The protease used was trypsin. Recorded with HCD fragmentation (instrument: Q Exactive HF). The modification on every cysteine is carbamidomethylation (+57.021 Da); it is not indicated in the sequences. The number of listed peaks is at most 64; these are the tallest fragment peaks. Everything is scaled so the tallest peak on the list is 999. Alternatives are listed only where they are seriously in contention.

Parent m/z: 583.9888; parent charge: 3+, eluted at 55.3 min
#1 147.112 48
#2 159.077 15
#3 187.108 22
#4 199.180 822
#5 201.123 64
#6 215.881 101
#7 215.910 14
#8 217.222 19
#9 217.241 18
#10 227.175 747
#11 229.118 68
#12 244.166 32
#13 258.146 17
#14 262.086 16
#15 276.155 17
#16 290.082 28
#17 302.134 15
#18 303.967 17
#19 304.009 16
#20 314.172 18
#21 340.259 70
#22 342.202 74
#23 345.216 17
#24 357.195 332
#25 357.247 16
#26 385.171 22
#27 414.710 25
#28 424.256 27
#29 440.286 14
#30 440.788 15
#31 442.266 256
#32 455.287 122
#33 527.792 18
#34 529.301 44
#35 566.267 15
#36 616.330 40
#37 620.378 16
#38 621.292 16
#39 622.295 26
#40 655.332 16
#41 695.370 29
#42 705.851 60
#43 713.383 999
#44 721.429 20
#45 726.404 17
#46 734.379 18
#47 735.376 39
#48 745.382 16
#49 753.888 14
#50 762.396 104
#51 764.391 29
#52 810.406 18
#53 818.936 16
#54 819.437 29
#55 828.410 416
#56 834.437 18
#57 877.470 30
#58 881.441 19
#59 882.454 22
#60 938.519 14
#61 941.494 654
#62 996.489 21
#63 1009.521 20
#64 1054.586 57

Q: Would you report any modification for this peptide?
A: Nope.

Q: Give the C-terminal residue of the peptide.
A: The residue is lysine (K).

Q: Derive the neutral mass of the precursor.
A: The calculation (m/z − 1.00728) × 3 returns 1748.945 Da.

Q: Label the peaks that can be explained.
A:
147.112	y1
199.180	a2
227.175	b2
258.146	y2-H2O
276.155	y2
302.134	internal TEA
314.172	internal EAI
340.259	b3
655.332	y11++
705.851	y12++
745.382	y6
753.888	y13-NH3++
762.396	y13++
818.936	y14++
819.437	y14++ 13C
882.454	y7
996.489	y8

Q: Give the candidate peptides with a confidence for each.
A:
1. ILLTEAINHQQNVEK | confident
Looks chimeric with: LLLDPSSPPTK [z=2] - y3 345.216, y4 442.266, b4 455.287, y5 529.301, y6 616.330, y7 713.383, b7 726.404, y8 828.410, y9 941.494